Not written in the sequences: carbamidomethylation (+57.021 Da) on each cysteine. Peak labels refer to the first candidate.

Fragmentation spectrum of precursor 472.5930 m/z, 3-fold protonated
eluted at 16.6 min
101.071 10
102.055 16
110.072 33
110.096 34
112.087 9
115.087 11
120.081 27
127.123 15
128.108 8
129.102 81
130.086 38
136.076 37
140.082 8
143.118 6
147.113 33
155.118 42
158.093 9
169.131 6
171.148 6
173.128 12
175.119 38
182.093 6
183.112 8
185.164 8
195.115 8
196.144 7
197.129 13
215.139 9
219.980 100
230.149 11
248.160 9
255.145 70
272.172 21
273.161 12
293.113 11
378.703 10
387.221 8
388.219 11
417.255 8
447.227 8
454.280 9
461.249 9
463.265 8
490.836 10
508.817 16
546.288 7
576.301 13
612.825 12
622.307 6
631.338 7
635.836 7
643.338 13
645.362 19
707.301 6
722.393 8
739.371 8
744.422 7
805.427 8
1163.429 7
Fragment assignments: 147.11 is y1, 248.16 is y2, 546.29 is y5, 643.34 is y6, 631.34 is y11^2+, 155.12 is b1, 447.23 is b3, 387.22 is b6^2+, 129.10 is y1-H2O, 130.09 is y1-NH3, 230.15 is y2-H2O, 378.70 is b6-NH3^2+, 576.30 is b10-NH3^2+, 127.12 is a1, 102.06 is imm. E, 112.09 is imm. R-NH3, 136.08 is imm. Y
Match: [+26.0157]-KYELGRPPSNTK
P(correct): 0.90
Theoretical neutral mass: 1414.7569 Da; Share of listed intensity explained: 36%; Cleavages seen: 6 of 11; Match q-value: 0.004; From protein: 40S ribosomal protein S8 (PF3D7_1408600, Q8IM10); Position in protein: 26-37; Protein's organism: Plasmodium falciparum; Order taken from the database: Y2-E3, L4-R6, P8-N10

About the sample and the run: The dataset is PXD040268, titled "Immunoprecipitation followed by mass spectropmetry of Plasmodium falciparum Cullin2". Material from Plasmodium falciparum 3D7 was analysed. Sample conditions: material: asexual blood-stage parasites (saponin-isolated); genotype: PfCullin-2-cDDHA knock-in (HA-tagged); treatment: bait PfCullin-2-HA; extract: anti-HA immunoprecipitate. Proteolysis: trypsin. MS/MS on Q Exactive HF, fragmentation by HCD.